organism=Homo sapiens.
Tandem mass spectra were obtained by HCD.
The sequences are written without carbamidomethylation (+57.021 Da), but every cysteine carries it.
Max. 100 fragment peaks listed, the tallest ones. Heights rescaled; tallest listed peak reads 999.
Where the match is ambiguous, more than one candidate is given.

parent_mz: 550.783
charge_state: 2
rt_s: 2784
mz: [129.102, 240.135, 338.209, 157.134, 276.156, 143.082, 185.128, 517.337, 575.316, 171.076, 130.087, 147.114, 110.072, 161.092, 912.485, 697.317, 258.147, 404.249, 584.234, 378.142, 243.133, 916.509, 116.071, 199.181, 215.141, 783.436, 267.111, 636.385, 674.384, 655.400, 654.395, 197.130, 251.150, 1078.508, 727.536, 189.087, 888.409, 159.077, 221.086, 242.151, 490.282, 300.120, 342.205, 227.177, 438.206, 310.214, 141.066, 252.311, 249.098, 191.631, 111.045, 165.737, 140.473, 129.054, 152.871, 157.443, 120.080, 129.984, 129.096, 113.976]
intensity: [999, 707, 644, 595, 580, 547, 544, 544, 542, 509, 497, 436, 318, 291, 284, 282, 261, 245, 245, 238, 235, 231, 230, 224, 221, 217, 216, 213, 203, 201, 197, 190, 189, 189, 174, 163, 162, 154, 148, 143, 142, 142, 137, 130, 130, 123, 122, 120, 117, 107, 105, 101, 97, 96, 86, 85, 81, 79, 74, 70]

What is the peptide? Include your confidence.
1) STEEHLKEK 99%

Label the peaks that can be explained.
147.114,y(1)
276.156,y(2)
404.249,y(3)
517.337,y(4)
654.395,y(5)
783.436,y(6)
912.485,y(7)
189.087,b(2)
584.234,b(5)
697.317,b(6)
129.102,y(1)-18
130.087,y(1)-17
258.147,y(2)-18
636.385,y(5)-18
171.076,b(2)-18
300.120,b(3)-18
161.092,a(2)
110.072,immonium H